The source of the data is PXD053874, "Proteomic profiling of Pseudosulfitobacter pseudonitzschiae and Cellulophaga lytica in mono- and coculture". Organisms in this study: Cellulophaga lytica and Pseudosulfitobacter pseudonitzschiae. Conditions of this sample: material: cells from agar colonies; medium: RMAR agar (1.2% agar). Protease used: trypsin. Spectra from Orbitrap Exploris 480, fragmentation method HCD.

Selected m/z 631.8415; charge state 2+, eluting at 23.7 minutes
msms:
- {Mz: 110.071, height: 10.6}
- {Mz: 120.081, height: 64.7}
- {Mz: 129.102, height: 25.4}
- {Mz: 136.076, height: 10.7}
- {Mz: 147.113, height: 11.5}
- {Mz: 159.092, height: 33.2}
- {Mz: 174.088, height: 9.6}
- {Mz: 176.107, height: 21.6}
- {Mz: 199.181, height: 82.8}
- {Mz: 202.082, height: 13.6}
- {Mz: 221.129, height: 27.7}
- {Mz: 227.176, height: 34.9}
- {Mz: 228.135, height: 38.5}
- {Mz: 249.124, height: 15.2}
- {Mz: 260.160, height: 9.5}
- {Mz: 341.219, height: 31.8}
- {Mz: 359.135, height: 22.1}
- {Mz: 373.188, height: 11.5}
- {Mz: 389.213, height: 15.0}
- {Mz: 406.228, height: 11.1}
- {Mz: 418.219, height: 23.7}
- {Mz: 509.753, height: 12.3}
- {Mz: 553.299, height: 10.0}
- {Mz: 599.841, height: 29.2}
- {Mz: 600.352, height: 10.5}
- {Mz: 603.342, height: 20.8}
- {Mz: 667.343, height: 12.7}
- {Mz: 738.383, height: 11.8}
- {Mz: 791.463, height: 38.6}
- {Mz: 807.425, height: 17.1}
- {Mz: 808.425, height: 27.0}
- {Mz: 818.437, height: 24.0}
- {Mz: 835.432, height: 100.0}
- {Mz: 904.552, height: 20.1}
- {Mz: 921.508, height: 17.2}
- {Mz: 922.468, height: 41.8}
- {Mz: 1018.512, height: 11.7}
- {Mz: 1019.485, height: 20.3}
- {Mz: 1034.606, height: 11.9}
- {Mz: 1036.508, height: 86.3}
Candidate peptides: {"LLNSPANFTASK": 0.99}
Calculated monoisotopic mass: 1261.6667 Da
Precursor mass error: +1.4 ppm
Matched intensity: 65%
Protein match: Xylulokinase (Celly_3094, F0RDG9)
Residues: 128-139
Species: Cellulophaga lytica
Order not fixed by the main ion series: T9-S11
Peak labels: y1 (147.113), y4 (406.228), y5 (553.299), y6 (667.343), y7 (738.383), y8 (835.432), y8++ (418.219), y9 (922.468), y10 (1036.508), b2 (227.176), b3 (341.219), y1-H2O (129.102), y10-NH3 (1019.485), y10-H2O++ (509.753), a2 (199.181), internal NS-CO (174.088), internal NS (202.082), internal FT-CO (221.129), internal LN (228.135), internal FT (249.124), F immonium (120.081)